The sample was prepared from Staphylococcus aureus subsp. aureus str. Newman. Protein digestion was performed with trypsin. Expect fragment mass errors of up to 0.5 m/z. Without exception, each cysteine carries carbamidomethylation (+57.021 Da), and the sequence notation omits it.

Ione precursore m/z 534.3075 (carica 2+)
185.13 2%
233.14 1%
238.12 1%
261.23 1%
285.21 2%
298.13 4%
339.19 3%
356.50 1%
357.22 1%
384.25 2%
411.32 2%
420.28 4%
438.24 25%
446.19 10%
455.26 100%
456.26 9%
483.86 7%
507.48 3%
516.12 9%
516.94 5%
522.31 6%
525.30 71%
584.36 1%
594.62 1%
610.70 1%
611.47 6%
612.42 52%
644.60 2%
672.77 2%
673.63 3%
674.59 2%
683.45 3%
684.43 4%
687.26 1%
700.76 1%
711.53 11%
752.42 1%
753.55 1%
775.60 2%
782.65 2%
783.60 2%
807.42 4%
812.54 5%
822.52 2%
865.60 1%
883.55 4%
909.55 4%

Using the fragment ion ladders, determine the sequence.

A precursor at m/z 534.3075 with charge 2+ means a neutral mass of 1066.600 Da.

y ladder (C-terminus first), start = water + proton (19.018):
y ion 185.13: +166.11 = an unread stretch
y ion 298.13: +113.00 = L/I
y ion 411.32: +113.19 = L/I
y ion 612.42: +201.10 = maybe N + S; order not shown
y ion 711.53: +99.11 = V
y ion 812.54: +101.01 = T
y ion 909.55: +97.01 = P
Beyond the last y ion, up to the whole peptide (MH+): 158.06 = maybe A + S, or G + T; order not shown

The b ladder begins at 1.007 (a proton) and is read from the N-terminus:
b ion 456.26: +455.25 = an unread stretch
b ion 883.55: +427.29 = an unread stretch
Step from the final b ion to the whole peptide (MH+ - H2O): 166.05 = an unread stretch

What the steps support is <158.06>PTV<201.10>LL<166.11>; they leave the rest open. Leu and Ile weigh the same, so both are written L.

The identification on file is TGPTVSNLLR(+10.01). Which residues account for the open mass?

158.06 = TG (calculated 158.069)
201.10 = SN (calculated 201.075)
166.11 = R(+10.01) (calculated 166.109)
The peptide's calculated mass is 1066.601 Da.

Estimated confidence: very high
Fragment assignments: 185.13: y1; 298.13: y2; 339.19: b4-H2O; 411.32: y3; 438.24: b5-H2O; 446.19: y8-H2O 2+; 455.26: y8 2+; 456.26: b5; 483.86: y9 2+; 507.48: y4-H2O; 612.42: y5; 711.53: y6; 812.54: y7; 883.55: b9; 909.55: y8